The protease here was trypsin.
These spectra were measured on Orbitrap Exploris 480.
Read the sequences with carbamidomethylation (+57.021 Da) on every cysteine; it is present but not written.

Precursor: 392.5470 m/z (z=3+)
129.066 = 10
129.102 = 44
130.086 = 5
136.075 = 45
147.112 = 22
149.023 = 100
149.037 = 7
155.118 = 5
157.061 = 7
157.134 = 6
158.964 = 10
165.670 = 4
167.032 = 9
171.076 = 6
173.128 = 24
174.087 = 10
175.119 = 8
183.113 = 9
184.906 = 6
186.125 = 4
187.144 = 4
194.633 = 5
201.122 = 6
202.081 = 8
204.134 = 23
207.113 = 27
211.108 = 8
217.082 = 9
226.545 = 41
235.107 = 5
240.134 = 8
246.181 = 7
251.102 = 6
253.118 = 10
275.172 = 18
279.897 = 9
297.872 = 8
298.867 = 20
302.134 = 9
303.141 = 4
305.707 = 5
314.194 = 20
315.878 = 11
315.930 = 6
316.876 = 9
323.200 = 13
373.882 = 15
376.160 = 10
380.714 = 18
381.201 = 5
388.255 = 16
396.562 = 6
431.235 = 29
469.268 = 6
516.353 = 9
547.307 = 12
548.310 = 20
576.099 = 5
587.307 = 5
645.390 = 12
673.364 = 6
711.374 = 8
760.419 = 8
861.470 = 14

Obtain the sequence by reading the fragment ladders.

Since the precursor at m/z 392.5470 has charge 3+, its neutral mass is 1174.619 Da.

y ladder, starting at 19.018 for water plus a proton, read from the C-terminus:
y1 147.112: +128.094 = K
y2 204.134: +57.022 = G
y3 275.172: +71.038 = A
y4 388.255: +113.083 = L/I
y5 516.353: +128.098 = K
y6 645.390: +129.037 = E
y7 760.419: +115.029 = D
y8 861.470: +101.051 = T
From the final y ion to the whole peptide (MH+): 314.16 = perhaps K + W, or Q + W (order unknown)

The steps fix <gap 314.16>TDEKLAGK, where a mass stands for residues that they leave open. Each L may be isoleucine.

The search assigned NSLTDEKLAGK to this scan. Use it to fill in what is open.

314.16: NSL, 314.159 by calculation
The whole peptide comes to 1174.619 Da, against 1174.619 measured.

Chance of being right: 99%
Annotated peaks: y1-H2O+ = 129.102 | y1-NH3+ = 130.086 | y1+ = 147.112 | a2+ = 174.087 | y2-H2O+ = 186.125 | y4++ = 194.633 | b2+ = 202.081 | y2+ = 204.134 | y3+ = 275.172 | y6-H2O++ = 314.194 | y6++ = 323.200 | y7++ = 380.714 | y4+ = 388.255 | y8++ = 431.235 | y5+ = 516.353 | y6+ = 645.390 | y7+ = 760.419 | y8+ = 861.470